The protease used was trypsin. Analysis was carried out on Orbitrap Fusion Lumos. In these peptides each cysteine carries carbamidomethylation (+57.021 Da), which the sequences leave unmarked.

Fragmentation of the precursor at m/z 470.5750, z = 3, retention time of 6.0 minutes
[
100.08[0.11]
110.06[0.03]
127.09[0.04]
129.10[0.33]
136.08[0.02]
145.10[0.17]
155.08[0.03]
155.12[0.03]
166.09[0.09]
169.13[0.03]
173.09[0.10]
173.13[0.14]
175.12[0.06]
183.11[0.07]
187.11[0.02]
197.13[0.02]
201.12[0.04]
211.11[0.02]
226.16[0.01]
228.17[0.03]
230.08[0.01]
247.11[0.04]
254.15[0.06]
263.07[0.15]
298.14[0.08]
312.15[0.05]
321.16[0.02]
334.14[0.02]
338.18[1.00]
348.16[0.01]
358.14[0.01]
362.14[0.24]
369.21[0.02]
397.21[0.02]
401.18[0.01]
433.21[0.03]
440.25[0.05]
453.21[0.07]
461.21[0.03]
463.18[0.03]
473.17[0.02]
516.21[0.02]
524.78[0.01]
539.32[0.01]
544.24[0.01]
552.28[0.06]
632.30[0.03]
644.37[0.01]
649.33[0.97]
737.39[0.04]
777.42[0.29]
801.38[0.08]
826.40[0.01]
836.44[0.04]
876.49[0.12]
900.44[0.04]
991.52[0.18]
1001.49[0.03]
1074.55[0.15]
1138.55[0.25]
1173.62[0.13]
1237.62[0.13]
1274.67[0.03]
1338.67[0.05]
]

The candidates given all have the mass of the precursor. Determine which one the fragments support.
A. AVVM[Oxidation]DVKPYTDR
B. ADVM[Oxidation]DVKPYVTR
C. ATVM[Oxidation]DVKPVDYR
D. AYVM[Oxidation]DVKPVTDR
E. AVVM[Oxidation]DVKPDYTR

Select C (ATVM[Oxidation]DVKPVDYR).

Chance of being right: 0.99
Identified fragments: immonium Y = 136.08; a2 = 145.10; b2-H2O = 155.08; int(PV-CO) = 169.13; b2 = 173.09; int(TV-CO) = 173.13; y1 = 175.12; int(TV-H2O) = 183.11; int(PV) = 197.13; int(TV) = 201.12; int(KP) = 226.16; int(VK) = 228.17; int(VM[Oxidation]) = 247.11; b3-H2O = 254.15; int(M[Oxidation]D) = 263.07; int(PVD) = 312.15; y2-NH3 = 321.16; y2 = 338.18; int(TVM[Oxidation]) = 348.16; int(VM[Oxidation]D) = 362.14; b4-H2O = 401.18; int(DVKP) = 440.25; y3 = 453.21; int(VM[Oxidation]DV) = 461.21; int(TVM[Oxidation]D) = 463.18; b5-H2O = 516.21; y4 = 552.28; y5-NH3 = 632.30; y5 = 649.33; y6 = 777.42; y7 = 876.49; y8 = 991.52; y9-CH4SO = 1074.55; y9 = 1138.55; y10-CH4SO = 1173.62; y10 = 1237.62; y11-CH4SO = 1274.67; y11 = 1338.67